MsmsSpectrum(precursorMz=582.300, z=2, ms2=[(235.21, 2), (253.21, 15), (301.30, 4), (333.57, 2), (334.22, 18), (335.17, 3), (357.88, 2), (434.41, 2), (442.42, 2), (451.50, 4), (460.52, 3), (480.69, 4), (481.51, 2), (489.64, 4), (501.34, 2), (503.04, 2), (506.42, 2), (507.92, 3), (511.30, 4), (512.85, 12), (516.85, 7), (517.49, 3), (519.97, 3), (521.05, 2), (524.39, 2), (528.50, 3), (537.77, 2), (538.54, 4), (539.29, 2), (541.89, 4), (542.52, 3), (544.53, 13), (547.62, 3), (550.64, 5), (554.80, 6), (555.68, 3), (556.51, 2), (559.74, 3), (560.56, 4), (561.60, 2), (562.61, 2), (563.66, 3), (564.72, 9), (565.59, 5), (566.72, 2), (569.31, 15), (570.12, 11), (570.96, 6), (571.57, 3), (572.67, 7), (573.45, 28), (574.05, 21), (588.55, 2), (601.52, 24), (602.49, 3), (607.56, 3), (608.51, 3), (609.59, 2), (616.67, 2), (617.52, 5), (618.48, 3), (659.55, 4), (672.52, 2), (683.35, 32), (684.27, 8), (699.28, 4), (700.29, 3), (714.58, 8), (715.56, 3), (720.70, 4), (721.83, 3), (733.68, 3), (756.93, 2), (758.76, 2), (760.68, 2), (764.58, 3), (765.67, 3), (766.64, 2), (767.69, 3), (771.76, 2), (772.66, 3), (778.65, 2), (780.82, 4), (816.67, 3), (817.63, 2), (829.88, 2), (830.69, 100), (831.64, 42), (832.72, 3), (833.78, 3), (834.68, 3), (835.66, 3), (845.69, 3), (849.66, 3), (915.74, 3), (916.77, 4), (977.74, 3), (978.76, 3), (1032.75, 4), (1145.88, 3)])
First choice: WM[+15.9949]PWITSVK (fairly confident)
Mods: oxidation on M2; Theoretical neutral mass: 1162.5845 Da; Taxon: Selaginella moellendorffii; Observed mass: 1162.585 Da; Residues whose order the peaks leave open: T6-K9
Ions assigned:
| m/z | ion |
|---|---|
| 830.69 | y_7 |
| 573.45 | precursor-18^2 |
| 334.22 | b_2 |
| 617.52 | b_4 |
| 977.74 | y_8 |
| 547.62 | y_5 |
| 733.68 | y_6 |
| 618.48 | b_4+i |
| 978.76 | y_8+i |
| 434.41 | y_4 |

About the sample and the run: Sample origin: Selaginella moellendorffii. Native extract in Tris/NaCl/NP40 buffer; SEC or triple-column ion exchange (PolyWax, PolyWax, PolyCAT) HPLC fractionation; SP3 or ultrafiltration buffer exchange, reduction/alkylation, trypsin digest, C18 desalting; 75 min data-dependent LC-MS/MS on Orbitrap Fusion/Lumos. Conditions of this sample: run type: fraction series; material: green tissue; extract: native protein extract, size exclusion chromatography; fraction: SEC fraction 23. Proteolysis was carried out with trypsin. The measurements were made on Orbitrap Fusion Lumos. Fragment m/z values are accurate only to about 0.5.